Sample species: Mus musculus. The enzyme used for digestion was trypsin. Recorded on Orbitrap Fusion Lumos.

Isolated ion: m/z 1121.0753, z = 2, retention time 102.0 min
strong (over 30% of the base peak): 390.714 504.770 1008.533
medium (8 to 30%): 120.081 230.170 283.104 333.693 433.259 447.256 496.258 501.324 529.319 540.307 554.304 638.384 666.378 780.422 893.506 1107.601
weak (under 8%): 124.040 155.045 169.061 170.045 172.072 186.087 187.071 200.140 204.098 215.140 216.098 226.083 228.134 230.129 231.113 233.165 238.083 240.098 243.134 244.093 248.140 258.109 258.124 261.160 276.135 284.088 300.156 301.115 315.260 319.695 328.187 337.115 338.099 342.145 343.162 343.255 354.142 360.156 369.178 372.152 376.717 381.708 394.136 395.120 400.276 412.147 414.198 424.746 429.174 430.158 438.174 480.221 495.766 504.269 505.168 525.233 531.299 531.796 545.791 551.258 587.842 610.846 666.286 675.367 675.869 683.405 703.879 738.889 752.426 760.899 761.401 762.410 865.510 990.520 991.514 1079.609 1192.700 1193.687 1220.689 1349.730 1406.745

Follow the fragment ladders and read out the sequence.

Neutral mass 2240.136 Da (precursor m/z 1121.0753, 2+).

b ladder, starting at 1.007 for a proton, read from the N-terminus:
b1 343.255: +342.248 = L/I with the terminal +229.16
b2 400.276: +57.021 = G
b3 529.319: +129.043 = E
b4 666.378: +137.059 = H
b5 780.422: +114.044 = N
b6 893.506: +113.084 = L/I
b7 1008.533: +115.027 = D
b8 1107.601: +99.068 = V
b9 1220.689: +113.088 = L/I
b10 1349.730: +129.041 = E
b11 1406.745: +57.015 = G
Whole peptide (MH+, less water) minus the last b ion: 816.39 = an unread stretch

The steps fix (+229.16)-LGEHNLDVLEG[816.39 Da], where a mass stands for residues that they leave open. L = Leu or Ile.

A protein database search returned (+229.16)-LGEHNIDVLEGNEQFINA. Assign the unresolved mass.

816.39 = NEQFINA (calculated 816.377)
Peptide mass: 2240.128 Da (calculated).

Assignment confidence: 99%
Annotated peaks: 1008.533 (b7), 529.319 (b3), 780.422 (b5), 666.378 (b4), 1107.601 (b8), 230.170 (intact tag), 638.384 (a4), 120.081 (imm(F)), 893.506 (b6), 501.324 (a3), 283.104 (internal-EGN-H2O), 301.115 (internal-EGN), 343.255 (b1), 1220.689 (b9), 865.510 (a6), 752.426 (a5), 187.071 (y2-NH3), 204.098 (y2), 610.846 (b9^2), 400.276 (b2), 315.260 (a1), 1079.609 (a8), 343.162 (internal-NID), 430.158 (internal-EGNE), 991.514 (b7-NH3), 1349.730 (b10), 372.152 (internal-NEQ), 300.156 (y3-NH3), 990.520 (b7-H2O), 675.869 (b10^2 isotope), 703.879 (b11^2), 414.198 (internal-LEGN), 675.367 (b10^2), 328.187 (internal-IDV), 438.174 (internal-GEHN), 762.410 (b5-H2O), 354.142 (internal-NEQ-H2O), 480.221 (internal-HNID), 761.401 (b12^2 isotope), 1406.745 (b11), 186.087 (y2-H2O), 760.899 (b12^2), 429.174 (internal-GNEQ)